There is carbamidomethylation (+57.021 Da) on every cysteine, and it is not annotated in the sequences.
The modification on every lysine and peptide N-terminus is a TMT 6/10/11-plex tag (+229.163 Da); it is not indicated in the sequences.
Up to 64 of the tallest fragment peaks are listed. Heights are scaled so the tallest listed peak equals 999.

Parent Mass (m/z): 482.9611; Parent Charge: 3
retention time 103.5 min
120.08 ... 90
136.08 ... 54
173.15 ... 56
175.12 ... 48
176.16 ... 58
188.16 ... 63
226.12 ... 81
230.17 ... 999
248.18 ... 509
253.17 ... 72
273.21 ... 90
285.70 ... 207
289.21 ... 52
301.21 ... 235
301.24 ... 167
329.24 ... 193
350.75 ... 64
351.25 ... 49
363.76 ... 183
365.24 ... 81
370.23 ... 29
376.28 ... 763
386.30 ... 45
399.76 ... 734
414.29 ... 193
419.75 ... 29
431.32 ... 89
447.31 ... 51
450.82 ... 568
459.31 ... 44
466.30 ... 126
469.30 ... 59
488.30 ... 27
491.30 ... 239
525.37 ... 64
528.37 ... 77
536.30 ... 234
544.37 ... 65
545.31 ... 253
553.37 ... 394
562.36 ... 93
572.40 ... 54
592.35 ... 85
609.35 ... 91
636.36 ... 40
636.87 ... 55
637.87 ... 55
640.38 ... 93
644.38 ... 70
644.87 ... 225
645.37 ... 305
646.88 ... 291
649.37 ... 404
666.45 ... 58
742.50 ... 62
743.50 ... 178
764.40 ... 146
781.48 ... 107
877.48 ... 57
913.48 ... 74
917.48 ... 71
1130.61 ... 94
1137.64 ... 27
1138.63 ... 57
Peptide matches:
1) AIRIDGTDK (firm)
Mods: only the fixed ones | Mass error: +0.5 ppm | Explained intensity: 49% | Bonds covered: 8 of 8
Ions assigned: 230.17 cleaved tag, 273.21 a1, 285.70 b3++, 301.21 b1, 376.28 y1, 386.30 a2, 399.76 b5++, 414.29 b2, 419.75 b6-NH3++, 491.30 y2, 536.30 b8++, 553.37 b3-NH3, 592.35 y3, 649.37 y4, 666.45 b4-NH3, 764.40 y5, 781.48 b5-NH3, 877.48 y6

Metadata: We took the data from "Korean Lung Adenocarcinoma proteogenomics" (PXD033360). Derived from Homo sapiens. Conditions of this sample: material: lung tissue; clinical group: never-smoker lung adenocarcinoma without EGFR or ALK alteration; extract: tryptic peptides, high-pH reversed-phase fraction, global proteome; fraction: 4. The protein sample was treated with trypsin for digestion. Acquired on Q Exactive with HCD.